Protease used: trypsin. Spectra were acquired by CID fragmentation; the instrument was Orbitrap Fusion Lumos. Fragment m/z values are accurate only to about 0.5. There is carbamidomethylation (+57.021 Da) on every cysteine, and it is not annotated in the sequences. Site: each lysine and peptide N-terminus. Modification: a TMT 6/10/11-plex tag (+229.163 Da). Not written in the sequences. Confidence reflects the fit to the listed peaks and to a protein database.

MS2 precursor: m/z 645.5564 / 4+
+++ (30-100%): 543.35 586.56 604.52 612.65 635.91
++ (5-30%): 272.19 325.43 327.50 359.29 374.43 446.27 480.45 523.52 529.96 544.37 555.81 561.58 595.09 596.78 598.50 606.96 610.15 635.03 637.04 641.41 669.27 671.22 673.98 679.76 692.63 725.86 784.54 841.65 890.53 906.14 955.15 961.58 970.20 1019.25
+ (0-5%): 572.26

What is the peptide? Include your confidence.
RPPS[+79.9663]PDVIVLS[+79.9663]DNEQPSSPR
Confidence in the match: high

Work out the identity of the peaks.
y2	272.19
b4-H3PO4(2+)	325.43
y3	359.29
y4	446.27
b6(2+)	480.45
b7(2+)	529.96
y5	543.35
y5 13C	544.37
b8(2+)	586.56
b9(2+)	635.91
prec-H2O(4+)	641.41
y6	671.22
b10(2+)	692.63
b12-H3PO4(2+)	784.54
b13-H3PO4(2+)	841.65
b13(2+)	890.53
b14-H3PO4(2+)	906.14
b14(2+)	955.15
b15-H3PO4(2+)	970.20
b15(2+)	1019.25

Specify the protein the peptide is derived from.
Transcriptional repressor p66-alpha (GATAD2A, Q86YP4), residues 97 to 116.